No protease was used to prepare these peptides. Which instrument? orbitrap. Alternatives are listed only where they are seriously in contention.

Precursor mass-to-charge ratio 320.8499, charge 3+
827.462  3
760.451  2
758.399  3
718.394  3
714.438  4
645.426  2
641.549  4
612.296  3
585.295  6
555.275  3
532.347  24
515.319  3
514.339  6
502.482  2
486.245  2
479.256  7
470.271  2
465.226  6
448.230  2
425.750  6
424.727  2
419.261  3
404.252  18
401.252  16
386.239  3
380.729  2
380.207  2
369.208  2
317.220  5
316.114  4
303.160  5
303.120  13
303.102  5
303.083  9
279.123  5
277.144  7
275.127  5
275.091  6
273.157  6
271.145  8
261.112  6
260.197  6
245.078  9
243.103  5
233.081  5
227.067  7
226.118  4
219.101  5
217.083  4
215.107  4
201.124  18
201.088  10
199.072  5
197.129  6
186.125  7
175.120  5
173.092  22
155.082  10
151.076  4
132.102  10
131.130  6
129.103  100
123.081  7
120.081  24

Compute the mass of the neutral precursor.
The expression (m/z − 1.00728) × 3 evaluates to 959.528 Da.

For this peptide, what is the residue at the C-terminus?
Leucine or isoleucine [L/I].

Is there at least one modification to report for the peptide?
None to report.

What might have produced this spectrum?
AEDIKSGKL
Certainty: 99%

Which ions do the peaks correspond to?
y1 = 132.102; a2 = 173.092; b2 = 201.088; y2 = 260.197; internal KSG = 273.157; b3 = 316.114; y3 = 317.220; y7 2+ = 380.729; y4-H2O = 386.239; internal KSGK = 401.252; y4 = 404.252; y5-H2O = 514.339; y5-NH3 = 515.319; y5 = 532.347; y6 = 645.426; y7 = 760.451

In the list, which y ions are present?
y1, y2, y3, y4, y5, y6 and y7.